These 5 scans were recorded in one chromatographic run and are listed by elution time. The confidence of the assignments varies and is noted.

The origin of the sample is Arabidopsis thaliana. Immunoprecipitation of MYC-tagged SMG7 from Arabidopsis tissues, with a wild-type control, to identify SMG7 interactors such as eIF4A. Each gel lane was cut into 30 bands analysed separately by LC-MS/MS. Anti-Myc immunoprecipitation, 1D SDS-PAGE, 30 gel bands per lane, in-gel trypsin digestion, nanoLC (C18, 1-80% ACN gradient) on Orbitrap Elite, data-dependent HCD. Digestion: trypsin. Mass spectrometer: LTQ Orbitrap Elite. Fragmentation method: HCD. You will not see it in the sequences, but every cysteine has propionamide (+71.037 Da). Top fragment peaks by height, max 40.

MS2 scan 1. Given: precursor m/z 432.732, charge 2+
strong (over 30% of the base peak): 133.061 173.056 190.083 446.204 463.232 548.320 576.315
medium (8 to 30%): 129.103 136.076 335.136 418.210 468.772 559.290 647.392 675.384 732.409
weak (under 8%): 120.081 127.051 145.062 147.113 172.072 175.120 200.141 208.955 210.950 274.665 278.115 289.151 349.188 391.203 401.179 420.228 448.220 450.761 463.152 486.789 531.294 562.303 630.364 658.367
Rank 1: KGYNIVGN
Confidence: 0.99
Measured neutral mass: 863.449 Da
Annotation:
y1	133.061
Imm-Y	136.076
y2-H2O	172.072
y2-NH3	173.056
y2	190.083
YN internal	278.115
y3	289.151
GYN internal	335.136
b3	349.188
b4-NH3	446.204
GYNI internal	448.220
b4	463.232
a5	548.320
b5-NH3	559.290
b5	576.315
a6	647.392
b6	675.384
b7	732.409

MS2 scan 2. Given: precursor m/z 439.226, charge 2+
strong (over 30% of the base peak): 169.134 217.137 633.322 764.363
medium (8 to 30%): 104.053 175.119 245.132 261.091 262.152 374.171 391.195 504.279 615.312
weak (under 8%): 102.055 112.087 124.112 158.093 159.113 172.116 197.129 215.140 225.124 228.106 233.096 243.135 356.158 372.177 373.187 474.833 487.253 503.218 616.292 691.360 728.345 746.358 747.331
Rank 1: IMEIESR
Confidence: 0.99
Measured neutral mass: 876.437 Da
Annotation:
Imm-E	102.055
Imm-M	104.053
Imm-R-NH3	112.087
y1-NH3	158.093
y1	175.119
EI-CO internal	215.140
a2	217.137
EI-H2O internal	225.124
ME-CO internal	233.096
EI internal	243.135
b2	245.132
ME internal	261.091
y2	262.152
EIE internal	372.177
y3-H2O	373.187
b3	374.171
y3	391.195
MEIE internal	503.218
y4	504.279
y5-H2O	615.312
y5	633.322
y6-H2O	746.358
y6-NH3	747.331
y6	764.363

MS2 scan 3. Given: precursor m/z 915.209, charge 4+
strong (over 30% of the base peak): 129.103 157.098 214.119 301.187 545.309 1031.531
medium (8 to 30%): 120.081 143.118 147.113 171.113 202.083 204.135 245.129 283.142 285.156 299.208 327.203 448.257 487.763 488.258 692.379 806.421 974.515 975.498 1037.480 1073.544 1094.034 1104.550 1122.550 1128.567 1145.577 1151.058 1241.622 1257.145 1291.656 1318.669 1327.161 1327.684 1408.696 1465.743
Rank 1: GVGLNSSLNYATSGKPEHLGSTGNGLNGPANFPFPGK picked at isotope +1
Confidence: 0.80
Not ruled out: something else [0.20]
Measured neutral mass: 3656.807 Da (M+1 peak)
Annotation:
Imm-F	120.081
a2	129.103
GL-CO internal	143.118
y1	147.113
b2	157.098
GL internal	171.113
NS internal	202.083
y2	204.135
b3	214.119
FP internal	245.129
PAN internal	283.142
GLN internal	285.156
a4	299.208
y3	301.187
b4	327.203
y4	448.257
y9++	487.763
y5	545.309
y6	692.379
y7	806.421
y9	974.515
y10	1031.531
y22++	1104.550
y11	1145.577

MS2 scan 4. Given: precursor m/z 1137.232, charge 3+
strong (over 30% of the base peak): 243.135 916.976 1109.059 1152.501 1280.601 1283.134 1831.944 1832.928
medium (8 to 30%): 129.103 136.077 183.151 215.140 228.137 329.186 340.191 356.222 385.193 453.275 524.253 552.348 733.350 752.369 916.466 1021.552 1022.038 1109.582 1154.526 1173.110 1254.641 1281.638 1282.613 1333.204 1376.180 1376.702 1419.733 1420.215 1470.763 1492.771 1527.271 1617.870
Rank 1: IELNTSSVGYQ(deam)CPIPIELVKPMGDIDYEGR picked at isotope +1
Confidence: 0.90
Measured neutral mass: 3408.674 Da (M+1 peak)
Annotation:
Imm-Y	136.077
a2	215.140
LN internal	228.137
b2	243.135
LNT internal	329.186
PIE internal	340.191
b3	356.222
CPI internal	385.193
IPIE internal	453.275
y4	524.253
PIELV internal	552.348
y6	752.369
y16++	916.466
y16++ isotope	916.976
y18++	1021.552
y10	1152.501
y20++	1173.110
y21++	1254.641
y11	1280.601
y22++	1283.134
y24++	1376.180
b25-H2O++	1376.702
y13	1492.771
y27++	1527.271
y16	1831.944

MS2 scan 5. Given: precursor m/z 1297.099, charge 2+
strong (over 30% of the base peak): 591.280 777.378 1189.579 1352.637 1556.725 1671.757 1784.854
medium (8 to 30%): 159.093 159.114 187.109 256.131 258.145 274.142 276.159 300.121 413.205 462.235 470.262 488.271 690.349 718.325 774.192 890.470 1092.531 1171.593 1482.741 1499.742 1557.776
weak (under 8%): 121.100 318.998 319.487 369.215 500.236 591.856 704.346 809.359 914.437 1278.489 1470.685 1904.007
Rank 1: SVSLTCM(ox)IN(deam)GFYPSDISVEWEK
Confidence: 0.90
Measured neutral mass: 2592.183 Da
Annotation:
Imm-W	159.093
a2	159.114
b2	187.109
b3-H2O	256.131
y2-H2O	258.145
b3	274.142
y2	276.159
PSD internal	300.121
b4-H2O	369.215
PSDI internal	413.205
y3	462.235
b5-H2O	470.262
b5	488.271
PSDIS internal	500.236
y4	591.280
y5	690.349
y6	777.378
b7	809.359
y7	890.470
y9	1092.531
y10	1189.579
y11	1352.637
y13	1556.725
y14	1671.757
y15	1784.854